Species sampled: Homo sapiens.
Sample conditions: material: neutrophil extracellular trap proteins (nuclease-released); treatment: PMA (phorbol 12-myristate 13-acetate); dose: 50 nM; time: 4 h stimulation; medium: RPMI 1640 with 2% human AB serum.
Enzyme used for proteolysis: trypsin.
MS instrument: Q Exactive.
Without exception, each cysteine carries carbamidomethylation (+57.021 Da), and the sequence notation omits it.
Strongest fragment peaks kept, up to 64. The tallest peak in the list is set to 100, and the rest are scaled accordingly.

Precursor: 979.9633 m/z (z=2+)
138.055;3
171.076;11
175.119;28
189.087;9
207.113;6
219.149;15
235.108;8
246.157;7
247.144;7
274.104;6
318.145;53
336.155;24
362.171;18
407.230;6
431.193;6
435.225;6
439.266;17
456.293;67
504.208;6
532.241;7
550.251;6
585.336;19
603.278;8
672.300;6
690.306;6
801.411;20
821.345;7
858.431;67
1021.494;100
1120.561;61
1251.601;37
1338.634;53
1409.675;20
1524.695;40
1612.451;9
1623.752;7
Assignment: TSFVDASMVYGSEEPLAR
ID confidence: confident
Lower-ranked matches: n/a
Modified residues: none
Calculated mass: 1957.9091 Da
Precursor mass error: +1.5 ppm
Explained intensity: 95%
Cleavages seen: 14 of 17
From protein: Myeloperoxidase (MPO, P05164)
Organism: Homo sapiens
Observed mass: 1957.912 Da
Specificity: one end was not made by the enzyme
Fragment assignments:
171.076	b2-H2O+
175.119	y1+
189.087	b2+
207.113	internal SF-CO
219.149	internal FV-CO
235.108	internal SF
246.157	y2+
247.144	internal FV
274.104	internal DAS
318.145	b3-H2O+
336.155	b3+
362.171	internal FVD
407.230	a4+
435.225	b4+
439.266	y4-NH3+
456.293	y4+
532.241	b5-H2O+
550.251	b5+
585.336	y5+
603.278	b6-H2O+
690.306	b7-H2O+
801.411	y7+
821.345	b8-H2O+
858.431	y8+
1021.494	y9+
1120.561	y10+
1251.601	y11+
1338.634	y12+
1409.675	y13+
1524.695	y14+